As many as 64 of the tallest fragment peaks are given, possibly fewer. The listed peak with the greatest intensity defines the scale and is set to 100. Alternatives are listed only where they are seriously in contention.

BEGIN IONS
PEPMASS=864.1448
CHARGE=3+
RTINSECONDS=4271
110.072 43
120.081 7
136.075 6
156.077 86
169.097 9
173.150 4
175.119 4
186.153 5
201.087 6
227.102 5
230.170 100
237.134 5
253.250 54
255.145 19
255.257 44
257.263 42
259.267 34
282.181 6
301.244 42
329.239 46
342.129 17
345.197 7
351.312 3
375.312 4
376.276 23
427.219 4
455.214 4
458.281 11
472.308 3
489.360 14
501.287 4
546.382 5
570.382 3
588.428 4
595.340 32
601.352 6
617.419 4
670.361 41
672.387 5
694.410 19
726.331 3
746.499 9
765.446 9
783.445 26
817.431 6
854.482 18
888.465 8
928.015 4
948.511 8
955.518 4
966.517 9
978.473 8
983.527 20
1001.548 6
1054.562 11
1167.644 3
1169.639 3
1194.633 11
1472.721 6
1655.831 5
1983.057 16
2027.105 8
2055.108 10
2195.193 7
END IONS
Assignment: [TMT6plex]-VPEDLAEAITDNK[TMT6plex]EAPAIVH - firm, 98%
Modifications: a TMT 6/10/11-plex tag on the N-terminus and a TMT 6/10/11-plex tag on K13 | Elemental formula: C109[13C]8H190N26[15N]2O37 | Precursor error: +2.7 ppm | Protein match: Cupin type-1 domain-containing protein (KIW84_024656, A0A9D5BCZ9) | Protein positions: 192-211
Fragment matches: 230.170: cleaved tag, 156.077: y1, 329.239: b1, 110.072: Imm-H, 301.244: a1, 670.361: b4, 783.445: b5, 983.527: b7, 255.145: y2, 854.482: b6, 342.129: int PED, 1054.562: b8, 2055.108: b15, 169.097: int AP, 2027.105: a15, 201.087: int AE, 282.181: int PAI, 601.352: int NK[TMT6plex]E, 237.134: y2-H2O, 672.387: int NK[TMT6plex]EA, 227.102: int PE, 928.015: b13²⁺, 455.214: int PEDL, 1167.644: b9, 472.308: int NK[TMT6plex]

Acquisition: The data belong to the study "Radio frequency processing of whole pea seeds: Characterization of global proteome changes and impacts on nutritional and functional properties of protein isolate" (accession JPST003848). Taxonomy: Lathyrus oleraceus subsp. oleraceus. Recorded for this sample: material: seed protein isolate. Protease: trypsin. The mass spectrometer was Q Exactive.